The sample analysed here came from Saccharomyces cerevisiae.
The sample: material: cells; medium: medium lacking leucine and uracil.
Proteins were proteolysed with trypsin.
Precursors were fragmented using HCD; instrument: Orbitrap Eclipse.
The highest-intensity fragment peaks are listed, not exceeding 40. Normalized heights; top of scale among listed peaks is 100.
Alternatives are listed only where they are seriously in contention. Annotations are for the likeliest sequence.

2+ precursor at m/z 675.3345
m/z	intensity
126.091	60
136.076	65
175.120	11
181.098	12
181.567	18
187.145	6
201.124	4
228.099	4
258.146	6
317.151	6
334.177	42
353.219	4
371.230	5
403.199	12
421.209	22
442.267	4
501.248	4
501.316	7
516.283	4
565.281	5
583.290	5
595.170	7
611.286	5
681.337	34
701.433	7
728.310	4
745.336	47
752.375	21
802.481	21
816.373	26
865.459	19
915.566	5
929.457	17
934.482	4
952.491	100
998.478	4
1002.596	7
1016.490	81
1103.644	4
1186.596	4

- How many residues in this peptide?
  The peptide has 10 residues.

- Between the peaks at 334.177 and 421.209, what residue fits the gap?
  The gap amounts to 87.032; the matching residue is serine (S) at residue mass 87.032.

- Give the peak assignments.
  175.120  y1 +R
501.248  y3 +YY
745.336  y5 +PM(ox)
816.373  y6 +A
929.457  y7 +L
1016.490  y8 +S
1186.596  y9 +K(ac)
334.177  b2 +YK(ac)
421.209  b3 +S
681.337  y5-64
728.310  y5-17
752.375  y6-64
865.459  y7-64
952.491  y8-64
998.478  y8-18
317.151  b2-17
403.199  b3-18
516.283  b4-18
201.124  int. SL
258.146  int. K(ac)S
353.219  int. K(ac)SL-18
371.230  int. K(ac)SL
442.267  int. K(ac)SLA
126.091  imm(K(ac)-17)
136.076  imm(Y)

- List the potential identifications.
  * YK(ac)SLAPM(ox)YYR (99%)

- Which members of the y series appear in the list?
  y1, y3, y5, y6, y7, y8 and y9.

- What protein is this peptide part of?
  GTP-binding protein YPT52 (YPT52, P36018), residues 73 to 82.